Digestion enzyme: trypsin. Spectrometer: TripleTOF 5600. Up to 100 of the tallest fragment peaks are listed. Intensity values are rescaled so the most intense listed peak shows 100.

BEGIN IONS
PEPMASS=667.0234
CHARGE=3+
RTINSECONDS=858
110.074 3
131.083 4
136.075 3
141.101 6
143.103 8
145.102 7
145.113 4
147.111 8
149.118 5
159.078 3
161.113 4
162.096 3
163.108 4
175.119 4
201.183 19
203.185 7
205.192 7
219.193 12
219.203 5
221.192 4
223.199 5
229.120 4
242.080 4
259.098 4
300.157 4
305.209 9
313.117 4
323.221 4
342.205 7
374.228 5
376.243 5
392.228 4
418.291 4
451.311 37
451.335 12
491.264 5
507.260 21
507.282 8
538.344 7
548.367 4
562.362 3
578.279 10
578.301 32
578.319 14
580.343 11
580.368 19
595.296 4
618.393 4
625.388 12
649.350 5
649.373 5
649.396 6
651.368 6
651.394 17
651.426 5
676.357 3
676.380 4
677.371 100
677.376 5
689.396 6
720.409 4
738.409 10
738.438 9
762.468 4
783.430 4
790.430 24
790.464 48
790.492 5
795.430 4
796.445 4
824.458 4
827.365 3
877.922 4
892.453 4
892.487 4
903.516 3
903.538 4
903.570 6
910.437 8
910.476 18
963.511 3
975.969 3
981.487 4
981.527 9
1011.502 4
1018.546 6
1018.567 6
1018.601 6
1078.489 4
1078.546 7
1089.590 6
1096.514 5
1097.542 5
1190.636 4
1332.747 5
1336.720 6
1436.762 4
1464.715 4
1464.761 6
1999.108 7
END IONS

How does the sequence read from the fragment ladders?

The uncharged mass of the precursor at m/z 667.0234 (3+) is 1998.048 Da.

y ions: C-terminus first, starting mass water plus a proton (19.018):
y1 451.311: +432.293 = K(+304.21)
y2 580.368: +129.057 = E
y3 651.394: +71.026 = A
y4 738.438: +87.044 = S
y6 910.476: +172.038 = a gap that may be D + G (this step gives no order)
y7 981.527: +71.051 = A
MH+ exceeds the last y ion by 1017.53, corresponding to a stretch that the mass alone does not identify

b fragments, read from the N-terminus, starting with one proton (1.007):
b2 507.282: +506.275 = a gap that may be A + M, or D + S, after taking off the terminal +304.21 (this step gives no order)
b3 578.301: +71.019 = A
b4 677.376: +99.075 = V
b5 790.464: +113.088 = L/I
b6 903.538: +113.074 = L/I
b7 1018.567: +115.029 = D
b8 1089.590: +71.023 = A

These steps get as far as (506.275 Da)AVLLDA(172.038 Da)SAEK[iTRAQ8plex], leaving the gaps open. L = Leu or Ile.

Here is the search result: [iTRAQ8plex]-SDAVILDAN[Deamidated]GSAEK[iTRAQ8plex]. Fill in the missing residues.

506.275 Da is [iTRAQ8plex]-SD, whose residues add up to 506.264.
172.038 Da is N[Deamidated]G, whose residues add up to 172.048.
The peptide's calculated mass is 1998.073 Da.

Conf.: good
Peak labels:
mz,ion
790.46,b5+
451.31,y1+
578.30,b3+
580.37,y2+
910.48,y6+
651.39,y3+
738.41,y12-NH3++
305.21,cleaved tag
981.53,y7+
738.44,y4+
507.28,b2+
1078.55,y8-H2O+
1018.57,b7+
1089.59,b8+
677.38,b4+
491.26,y7++
720.41,y4-H2O+
762.47,a5+
892.45,y6-H2O+
795.43,y13-H2O++
300.16,internal LDA
903.54,b6+
963.51,y7-H2O+